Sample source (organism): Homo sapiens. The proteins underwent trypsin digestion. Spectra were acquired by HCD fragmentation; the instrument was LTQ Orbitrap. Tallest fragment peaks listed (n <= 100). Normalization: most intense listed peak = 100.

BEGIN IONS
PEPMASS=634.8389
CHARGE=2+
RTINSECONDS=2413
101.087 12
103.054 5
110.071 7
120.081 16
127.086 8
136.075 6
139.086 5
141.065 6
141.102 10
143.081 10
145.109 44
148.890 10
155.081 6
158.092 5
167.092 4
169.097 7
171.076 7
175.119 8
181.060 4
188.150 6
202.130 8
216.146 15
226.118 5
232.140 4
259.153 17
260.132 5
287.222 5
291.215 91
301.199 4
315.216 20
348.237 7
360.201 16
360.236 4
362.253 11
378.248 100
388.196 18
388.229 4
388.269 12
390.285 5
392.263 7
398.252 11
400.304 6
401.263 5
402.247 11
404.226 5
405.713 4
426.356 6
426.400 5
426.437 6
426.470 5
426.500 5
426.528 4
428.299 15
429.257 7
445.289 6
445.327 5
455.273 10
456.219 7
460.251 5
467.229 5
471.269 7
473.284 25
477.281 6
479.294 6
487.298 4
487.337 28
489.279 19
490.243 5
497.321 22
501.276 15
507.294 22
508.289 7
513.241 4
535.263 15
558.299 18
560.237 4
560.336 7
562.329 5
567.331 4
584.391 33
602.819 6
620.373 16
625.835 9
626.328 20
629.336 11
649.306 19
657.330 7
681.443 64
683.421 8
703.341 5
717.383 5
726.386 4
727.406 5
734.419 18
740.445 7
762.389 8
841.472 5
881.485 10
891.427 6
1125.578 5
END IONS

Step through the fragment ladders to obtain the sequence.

The precursor, m/z 634.8389 with charge state 2+, has neutral mass 1267.663 Da.

The y ladder begins at 19.018 (water plus a proton) and is read from the C-terminus:
y1 291.215: +272.197 = K(+144.10)
y2 378.248: +87.033 = S
y3 507.294: +129.046 = E
y4 620.373: +113.079 = L/I
y5 734.419: +114.046 = N
y6 881.485: +147.066 = F
What remains between the final y ion and the whole peptide (MH+)? 387.19 = a gap that may be D + Q, or E + N, or G + W, after taking off the terminal +144.10 (this step gives no order)

b-ion ladder, read starting at the N-terminus, from a single proton (1.007):
b1 259.153: +258.146 = N with the terminal +144.10
b2 388.196: +129.043 = E
b3 535.263: +147.067 = F
b4 649.306: +114.043 = N
b5 762.389: +113.083 = L/I
b6 891.427: +129.038 = E
What remains between the final b ion and the whole peptide (MH+, less water)? 359.23 = a gap that may be K(+144.10) + S (this step gives no order)

For the matched peptide, (itraq4)-NEFNLESK(itraq4), the calculated mass is 1267.665 Da. These steps cannot tell L from I.

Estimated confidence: 0.99
Peaks accounted for: 291.215 y1+ | 378.248 y2+ | 507.294 y3+ | 620.373 y4+ | 734.419 y5+ | 881.485 y6+ | 259.153 b1+ | 388.196 b2+ | 535.263 b3+ | 649.306 b4+ | 762.389 b5+ | 891.427 b6+ | 360.236 y2-H2O+ | 489.279 y3-H2O+ | 717.383 y5-NH3+ | 360.201 a2+ | 625.835 parent-H2O++ | 626.328 parent-NH3++ | 120.081 immonium F | 145.109 tag ion